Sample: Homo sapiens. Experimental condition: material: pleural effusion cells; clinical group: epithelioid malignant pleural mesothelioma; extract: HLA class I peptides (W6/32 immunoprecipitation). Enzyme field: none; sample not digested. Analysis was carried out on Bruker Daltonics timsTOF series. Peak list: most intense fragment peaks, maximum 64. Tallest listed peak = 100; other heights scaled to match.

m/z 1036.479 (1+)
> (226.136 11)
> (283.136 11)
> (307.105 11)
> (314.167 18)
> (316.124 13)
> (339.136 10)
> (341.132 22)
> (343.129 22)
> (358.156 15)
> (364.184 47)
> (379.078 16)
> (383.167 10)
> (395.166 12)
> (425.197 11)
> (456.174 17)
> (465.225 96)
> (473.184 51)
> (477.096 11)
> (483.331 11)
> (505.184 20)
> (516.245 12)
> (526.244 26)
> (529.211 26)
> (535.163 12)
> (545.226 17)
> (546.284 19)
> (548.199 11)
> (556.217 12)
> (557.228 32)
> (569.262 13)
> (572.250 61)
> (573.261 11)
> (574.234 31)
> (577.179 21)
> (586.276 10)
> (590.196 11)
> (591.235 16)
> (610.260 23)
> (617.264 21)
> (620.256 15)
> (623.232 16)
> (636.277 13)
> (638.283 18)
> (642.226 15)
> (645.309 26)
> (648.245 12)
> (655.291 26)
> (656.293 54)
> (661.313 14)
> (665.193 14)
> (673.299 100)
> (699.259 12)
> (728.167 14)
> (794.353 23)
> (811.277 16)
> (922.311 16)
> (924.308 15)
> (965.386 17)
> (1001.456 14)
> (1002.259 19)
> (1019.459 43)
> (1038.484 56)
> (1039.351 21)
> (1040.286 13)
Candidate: EEVDVTPTF 99%
Modified residues: none; Formula: C46H69N9O18; Theoretical neutral mass: 1035.4761 Da; Explained intensity: 37%; Backbone bonds with an ion: 4 of 8
Assigned peaks: 364.184 y3 +PTF | 465.225 y4 +T | 358.156 b3 +EEV | 473.184 b4 +D | 572.250 b5 +V | 673.299 b6 +T | 546.284 y5-H2O | 661.313 y6-H2O | 655.291 b6-H2O | 645.309 a6 | 1019.459 precursor-NH3 | 314.167 int. VDV | 573.261 b5 isotope